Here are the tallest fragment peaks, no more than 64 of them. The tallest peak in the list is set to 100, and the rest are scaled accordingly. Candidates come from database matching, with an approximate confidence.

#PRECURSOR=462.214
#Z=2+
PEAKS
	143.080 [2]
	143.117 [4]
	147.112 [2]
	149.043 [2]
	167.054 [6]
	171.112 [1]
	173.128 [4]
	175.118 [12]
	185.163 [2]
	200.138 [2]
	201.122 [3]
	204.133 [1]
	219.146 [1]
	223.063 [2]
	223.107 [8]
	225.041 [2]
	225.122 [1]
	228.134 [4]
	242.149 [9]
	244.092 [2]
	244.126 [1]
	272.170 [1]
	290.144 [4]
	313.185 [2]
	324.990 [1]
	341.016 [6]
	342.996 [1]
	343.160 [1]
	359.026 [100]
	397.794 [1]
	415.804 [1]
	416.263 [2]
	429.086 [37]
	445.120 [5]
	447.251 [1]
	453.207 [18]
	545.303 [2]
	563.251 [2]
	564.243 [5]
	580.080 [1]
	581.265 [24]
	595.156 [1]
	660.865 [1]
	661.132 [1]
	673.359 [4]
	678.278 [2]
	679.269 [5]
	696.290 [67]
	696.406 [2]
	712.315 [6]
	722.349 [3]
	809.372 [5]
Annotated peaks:
175.118,y1 +R
290.144,y2 +D
453.207,y3 +Y
581.265,y4 +Q
696.290,y5 +D
809.372,y6 +I
228.134,b3 +GGI
343.160,b4 +D
563.251,y4-H2O
564.243,y4-NH3
678.278,y5-H2O
679.269,y5-NH3
200.138,a3
Best match: GGIDQYDR, confident, 99%
Chemical formula: C38H58N12O15
Theoretical neutral mass: 922.4145 Da
Matched intensity: 39%
Bonds covered: 6 of 7
Peptide ends: one end was not made by the enzyme
Order not fixed by the main ion series: none

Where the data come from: Sample species: Homo sapiens. Conditions of this sample: strain: HCT116; material: cells; treatment: doxorubicin and biotin; dose: doxorubicin 1 µM; biotin 50 µM; time: 24 h; medium: McCoy's 5A with dialyzed FBS; extract: streptavidin enrichment of biotinylated proteins. enzyme=trypsin. The mass spectrometer was Q Exactive. Peaks come from MaxQuant's processed lists, in which most multiply charged fragments are given as 1+.